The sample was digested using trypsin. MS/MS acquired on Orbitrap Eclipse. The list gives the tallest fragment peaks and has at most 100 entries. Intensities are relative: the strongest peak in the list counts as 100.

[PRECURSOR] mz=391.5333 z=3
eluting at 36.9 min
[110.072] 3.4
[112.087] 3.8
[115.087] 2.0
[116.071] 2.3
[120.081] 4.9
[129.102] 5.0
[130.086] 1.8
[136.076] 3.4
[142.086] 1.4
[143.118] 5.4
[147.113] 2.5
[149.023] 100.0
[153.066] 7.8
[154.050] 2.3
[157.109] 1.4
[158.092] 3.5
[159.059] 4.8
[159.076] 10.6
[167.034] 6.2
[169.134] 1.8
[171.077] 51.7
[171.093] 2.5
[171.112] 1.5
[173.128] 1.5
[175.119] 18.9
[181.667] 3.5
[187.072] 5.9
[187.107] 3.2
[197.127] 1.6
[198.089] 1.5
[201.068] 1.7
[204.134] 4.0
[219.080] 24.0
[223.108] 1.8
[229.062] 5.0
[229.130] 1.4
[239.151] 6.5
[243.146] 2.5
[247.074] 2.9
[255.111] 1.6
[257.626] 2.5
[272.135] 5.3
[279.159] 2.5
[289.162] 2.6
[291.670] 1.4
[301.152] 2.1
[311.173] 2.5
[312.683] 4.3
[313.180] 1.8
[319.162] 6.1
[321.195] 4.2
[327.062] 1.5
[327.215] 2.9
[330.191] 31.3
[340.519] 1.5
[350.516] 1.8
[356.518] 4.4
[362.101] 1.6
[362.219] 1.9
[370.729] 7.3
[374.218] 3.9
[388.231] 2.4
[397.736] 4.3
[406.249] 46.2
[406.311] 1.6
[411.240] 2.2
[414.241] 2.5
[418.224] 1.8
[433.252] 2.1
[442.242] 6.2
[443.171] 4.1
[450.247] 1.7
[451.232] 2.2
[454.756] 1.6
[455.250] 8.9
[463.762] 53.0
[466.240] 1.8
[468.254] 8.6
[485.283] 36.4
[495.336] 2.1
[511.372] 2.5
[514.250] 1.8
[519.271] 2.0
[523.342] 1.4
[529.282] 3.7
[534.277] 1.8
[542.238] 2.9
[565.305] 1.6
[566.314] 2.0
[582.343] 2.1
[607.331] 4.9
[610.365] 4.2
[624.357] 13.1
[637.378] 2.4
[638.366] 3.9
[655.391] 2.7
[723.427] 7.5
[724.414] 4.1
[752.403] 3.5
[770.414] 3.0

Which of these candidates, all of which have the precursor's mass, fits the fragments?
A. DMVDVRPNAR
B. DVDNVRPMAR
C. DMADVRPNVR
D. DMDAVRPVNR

Answer: D
How many b and y ions match? 5 for A, 2 for B, 9 for C and 12 for D.

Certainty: very strong
Annotation:
112.087  Imm-R-NH3
143.118  int AV-CO
157.109  y1-H2O
158.092  y1-NH3
159.076  int DA-CO
169.134  int PV-CO
171.112  int AV
175.119  y1
187.072  int DA
197.127  int PV
219.080  a2
229.062  b2-H2O
243.146  y4 2+
247.074  b2
272.135  y2-NH3
289.162  y2
311.173  int PVN
312.683  y5-NH3 2+
321.195  y5 2+
327.215  int AVR
362.101  b3
362.219  y6-NH3 2+
370.729  y6 2+
388.231  y3
397.736  y7-NH3 2+
406.249  y7 2+
442.242  int DAVR
454.756  y8-H2O 2+
455.250  y8-NH3 2+
463.762  y8 2+
468.254  y4-NH3
485.283  y4
529.282  y9 2+
624.357  y5-NH3
723.427  y6-NH3